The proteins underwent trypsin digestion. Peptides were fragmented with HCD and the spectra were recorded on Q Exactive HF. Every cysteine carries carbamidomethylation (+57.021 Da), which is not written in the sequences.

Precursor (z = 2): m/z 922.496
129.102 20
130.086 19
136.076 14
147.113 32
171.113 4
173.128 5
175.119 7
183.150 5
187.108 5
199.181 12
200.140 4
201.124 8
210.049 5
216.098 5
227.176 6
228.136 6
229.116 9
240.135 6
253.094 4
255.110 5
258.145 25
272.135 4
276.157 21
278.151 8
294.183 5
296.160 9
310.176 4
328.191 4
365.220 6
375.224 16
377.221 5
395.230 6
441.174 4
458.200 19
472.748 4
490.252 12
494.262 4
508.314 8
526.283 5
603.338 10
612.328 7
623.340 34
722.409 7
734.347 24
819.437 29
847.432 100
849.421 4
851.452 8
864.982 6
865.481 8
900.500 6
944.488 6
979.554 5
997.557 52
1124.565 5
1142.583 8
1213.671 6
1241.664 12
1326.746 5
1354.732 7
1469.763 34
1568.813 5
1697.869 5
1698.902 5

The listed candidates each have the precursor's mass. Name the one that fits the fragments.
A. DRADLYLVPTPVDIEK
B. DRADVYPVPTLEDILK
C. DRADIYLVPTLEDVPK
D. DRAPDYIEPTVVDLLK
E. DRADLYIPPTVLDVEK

Selected: E, DRADLYIPPTVLDVEK.

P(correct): 0.99
Ions assigned: y1-18 = 129.10; y1-17 = 130.09; imm. Y = 136.08; y1 = 147.11; TV-28 internal = 173.13; TV internal = 201.12; DL internal = 229.12; b2-17 = 255.11; y2-18 = 258.15; b2 = 272.14; y2 = 276.16; PPT-18 internal = 278.15; PPT internal = 296.16; y3 = 375.22; PPTV internal = 395.23; b4-17 = 441.17; b4 = 458.20; b8(2+) = 472.75; y4 = 490.25; PPTVL internal = 508.31; y5 = 603.34; b11-18(2+) = 612.33; PPTVLD internal = 623.34; b6 = 734.35; a7 = 819.44; b7 = 847.43; y15(2+) = 864.98; y15(2+) isotope = 865.48; y8 = 900.50; b8 = 944.49; y9-18 = 979.55; y9 = 997.56; b10-18 = 1124.57; b10 = 1142.58; b11 = 1241.66; a12 = 1326.75; b12 = 1354.73; b13 = 1469.76; b15 = 1697.87